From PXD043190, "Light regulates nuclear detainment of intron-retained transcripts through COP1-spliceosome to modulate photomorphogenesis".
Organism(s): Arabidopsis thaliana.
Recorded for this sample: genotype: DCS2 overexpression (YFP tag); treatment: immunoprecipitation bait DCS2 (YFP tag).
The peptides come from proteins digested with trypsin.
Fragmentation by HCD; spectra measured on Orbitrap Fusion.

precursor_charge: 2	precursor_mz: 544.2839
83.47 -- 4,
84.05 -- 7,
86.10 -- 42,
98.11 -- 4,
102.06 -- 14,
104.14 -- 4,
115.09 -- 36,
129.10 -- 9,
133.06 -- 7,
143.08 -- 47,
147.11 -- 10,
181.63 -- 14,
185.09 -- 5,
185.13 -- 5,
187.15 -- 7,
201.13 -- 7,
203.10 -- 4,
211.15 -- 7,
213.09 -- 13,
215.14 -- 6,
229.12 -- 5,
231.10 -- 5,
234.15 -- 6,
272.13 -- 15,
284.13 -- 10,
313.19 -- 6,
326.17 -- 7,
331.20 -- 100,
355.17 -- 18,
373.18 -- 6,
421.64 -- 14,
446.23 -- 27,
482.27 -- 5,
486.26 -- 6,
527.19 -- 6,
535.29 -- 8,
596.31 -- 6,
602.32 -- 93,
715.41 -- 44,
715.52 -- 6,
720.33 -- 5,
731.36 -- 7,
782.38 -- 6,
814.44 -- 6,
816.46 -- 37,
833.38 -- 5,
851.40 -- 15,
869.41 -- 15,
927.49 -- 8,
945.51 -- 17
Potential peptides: {"AAETLGVDPSK": "high, 99%"}
Molecular formula: C46H78N12O18
Calculated mass: 1086.5557 Da
Error: -2.3 ppm
Peptide ends: one end was not made by the enzyme
Residues the ladder does not order: G6-V7
Ion assignments: imm E-H2O (84.05), imm L/I (86.10), imm E (102.06), a2 (115.09), y1-H2O (129.10), b2 (143.08), y1 (147.11), internal-PS (185.09), internal-TL-CO (187.15), internal-ET-CO (203.10), internal-DP (213.09), internal-TL (215.14), internal-ET (231.10), y2 (234.15), b3 (272.13), y3-H2O (313.19), y3 (331.20), b4-H2O (355.17), b4 (373.18), y4 (446.23), b5 (486.26), prec-H2O²⁺ (535.29), y6 (602.32), y7 (715.41), y8 (816.46), y9-H2O (927.49), y9 (945.51)